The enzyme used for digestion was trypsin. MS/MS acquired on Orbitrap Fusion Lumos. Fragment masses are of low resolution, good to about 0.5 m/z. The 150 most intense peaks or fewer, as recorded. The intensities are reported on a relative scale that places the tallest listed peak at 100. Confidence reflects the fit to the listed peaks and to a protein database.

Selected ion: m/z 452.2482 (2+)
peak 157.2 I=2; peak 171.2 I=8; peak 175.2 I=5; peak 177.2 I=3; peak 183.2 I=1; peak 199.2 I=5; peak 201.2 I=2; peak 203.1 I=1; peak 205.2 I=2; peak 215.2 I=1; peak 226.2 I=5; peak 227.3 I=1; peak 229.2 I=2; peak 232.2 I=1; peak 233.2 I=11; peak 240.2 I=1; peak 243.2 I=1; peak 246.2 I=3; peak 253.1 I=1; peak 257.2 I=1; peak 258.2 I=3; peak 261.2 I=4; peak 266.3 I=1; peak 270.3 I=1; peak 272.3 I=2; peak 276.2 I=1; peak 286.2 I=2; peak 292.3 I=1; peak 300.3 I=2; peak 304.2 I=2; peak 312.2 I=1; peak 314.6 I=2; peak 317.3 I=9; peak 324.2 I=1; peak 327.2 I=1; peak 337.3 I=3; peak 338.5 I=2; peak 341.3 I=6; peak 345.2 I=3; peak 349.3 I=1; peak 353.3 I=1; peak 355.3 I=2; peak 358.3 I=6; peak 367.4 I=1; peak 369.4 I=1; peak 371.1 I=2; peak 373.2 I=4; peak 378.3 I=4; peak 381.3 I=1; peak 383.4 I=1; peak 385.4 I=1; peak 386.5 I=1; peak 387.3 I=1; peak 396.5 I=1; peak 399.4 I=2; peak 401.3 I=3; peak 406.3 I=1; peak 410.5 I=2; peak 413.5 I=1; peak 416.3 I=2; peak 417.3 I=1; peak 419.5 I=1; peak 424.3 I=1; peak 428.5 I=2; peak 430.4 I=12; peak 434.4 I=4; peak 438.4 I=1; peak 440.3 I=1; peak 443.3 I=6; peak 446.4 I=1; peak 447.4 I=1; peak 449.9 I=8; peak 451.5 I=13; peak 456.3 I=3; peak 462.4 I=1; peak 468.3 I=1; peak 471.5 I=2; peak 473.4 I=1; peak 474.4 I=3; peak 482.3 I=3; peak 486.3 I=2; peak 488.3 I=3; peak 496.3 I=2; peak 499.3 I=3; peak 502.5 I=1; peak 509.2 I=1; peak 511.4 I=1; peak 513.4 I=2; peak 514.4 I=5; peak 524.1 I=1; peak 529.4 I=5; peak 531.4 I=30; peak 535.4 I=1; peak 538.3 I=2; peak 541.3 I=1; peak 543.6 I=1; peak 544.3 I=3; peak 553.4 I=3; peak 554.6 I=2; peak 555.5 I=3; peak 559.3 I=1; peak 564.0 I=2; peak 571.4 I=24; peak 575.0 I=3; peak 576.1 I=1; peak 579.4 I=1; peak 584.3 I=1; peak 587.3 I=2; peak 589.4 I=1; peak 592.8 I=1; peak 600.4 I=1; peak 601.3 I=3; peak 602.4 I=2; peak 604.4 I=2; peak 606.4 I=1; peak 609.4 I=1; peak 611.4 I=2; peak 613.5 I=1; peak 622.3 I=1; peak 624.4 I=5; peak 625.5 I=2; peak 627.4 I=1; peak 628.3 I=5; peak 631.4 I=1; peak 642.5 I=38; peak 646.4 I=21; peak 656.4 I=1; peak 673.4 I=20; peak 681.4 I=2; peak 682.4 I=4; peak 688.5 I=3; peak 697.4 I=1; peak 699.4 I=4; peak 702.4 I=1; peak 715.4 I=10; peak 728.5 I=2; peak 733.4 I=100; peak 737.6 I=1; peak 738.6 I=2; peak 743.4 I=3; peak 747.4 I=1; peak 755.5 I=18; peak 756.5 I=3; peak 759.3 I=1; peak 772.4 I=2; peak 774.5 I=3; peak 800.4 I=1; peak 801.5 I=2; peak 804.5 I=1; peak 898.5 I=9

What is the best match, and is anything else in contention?
1) GLSDTLAAR 99%

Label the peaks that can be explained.
mz,ion
733.4,y7
531.4,y5
646.4,y6
430.4,y4
715.4,y7-H2O
317.3,y3
171.2,b2
175.2,y1
628.3,y6-H2O
514.4,y5-NH3
373.2,b4
474.4,b5
246.2,y2
258.2,b3
345.2,a4
456.3,b5-H2O
355.3,b4-H2O
157.2,y1-H2O